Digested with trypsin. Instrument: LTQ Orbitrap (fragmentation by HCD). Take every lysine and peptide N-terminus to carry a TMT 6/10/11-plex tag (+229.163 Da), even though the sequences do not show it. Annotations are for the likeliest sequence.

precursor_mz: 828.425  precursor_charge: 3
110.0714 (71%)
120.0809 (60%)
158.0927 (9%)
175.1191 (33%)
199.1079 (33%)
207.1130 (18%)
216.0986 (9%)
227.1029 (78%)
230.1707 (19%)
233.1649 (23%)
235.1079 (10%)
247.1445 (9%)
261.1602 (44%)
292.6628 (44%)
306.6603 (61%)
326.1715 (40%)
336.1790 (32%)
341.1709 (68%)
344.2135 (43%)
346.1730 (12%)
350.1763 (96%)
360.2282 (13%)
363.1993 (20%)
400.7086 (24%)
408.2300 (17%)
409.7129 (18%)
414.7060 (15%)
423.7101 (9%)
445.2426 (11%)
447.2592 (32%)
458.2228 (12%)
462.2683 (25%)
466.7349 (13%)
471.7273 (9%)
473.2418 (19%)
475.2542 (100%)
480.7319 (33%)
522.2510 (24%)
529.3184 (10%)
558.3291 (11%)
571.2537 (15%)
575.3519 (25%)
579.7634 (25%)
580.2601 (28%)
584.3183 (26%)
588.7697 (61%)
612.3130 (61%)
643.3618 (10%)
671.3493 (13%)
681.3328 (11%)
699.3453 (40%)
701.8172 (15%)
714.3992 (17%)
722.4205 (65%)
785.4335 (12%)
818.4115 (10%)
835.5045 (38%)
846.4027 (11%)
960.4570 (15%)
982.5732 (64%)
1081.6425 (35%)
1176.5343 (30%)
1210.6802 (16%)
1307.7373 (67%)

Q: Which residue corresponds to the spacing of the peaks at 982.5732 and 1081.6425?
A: The gap equals 99.0693 and corresponds to valine (V), which has a residue mass of 99.0684.

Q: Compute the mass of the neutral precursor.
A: 2482.253 Da, where the mass equals 3 times (m/z − 1.00728).

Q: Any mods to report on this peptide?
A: No, none to report.

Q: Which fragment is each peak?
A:
475.25 b2
350.18 b4^2
227.10 int PE
110.07 H immonium
341.17 b4-18^2
1307.74 y11
722.42 y6
982.57 y8
588.77 b8^2
306.66 b3^2
612.31 b3
120.08 F immonium
261.16 int FI
344.21 b1
326.17 int PEV
699.35 b4
835.50 y7
1081.64 y9
175.12 y1
480.73 b6^2
199.11 int PE-28
447.26 a2
1176.53 b8
580.26 b8-17^2
584.32 a3
462.27 y4
579.76 b8-18^2
575.35 y5
522.25 b7-18^2
233.16 int FI-28
363.20 y3
230.17 intact tag
473.24 int PEVF
207.11 int SF-28
408.23 int FIF
1210.68 y10
960.46 b6
701.82 b10^2
414.71 b5-18^2
671.35 a4
360.23 int VFI
346.17 y3-17
458.22 b2-17
681.33 b4-18
558.33 y5-17
445.24 y4-17
235.11 int SF
471.73 b6-18^2
216.10 int NT
158.09 y1-17
423.71 b5^2
247.14 int VF

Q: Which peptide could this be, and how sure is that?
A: NMHSFNTDPEVFIFLVSTR
Conf.: 99%
Other possibilities: none close

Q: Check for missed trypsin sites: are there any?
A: Zero.

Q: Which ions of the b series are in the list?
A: b1, b2, b3, b4, b5, b6, b8 and b10.

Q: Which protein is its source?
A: Lymphoid-specific helicase (HELLS, Q9NRZ9), residues 657 to 675.

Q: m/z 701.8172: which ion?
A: mz=701.8172; ion=b10^2; description=the first 10 residues (NMHSFNTDPE), charge 2+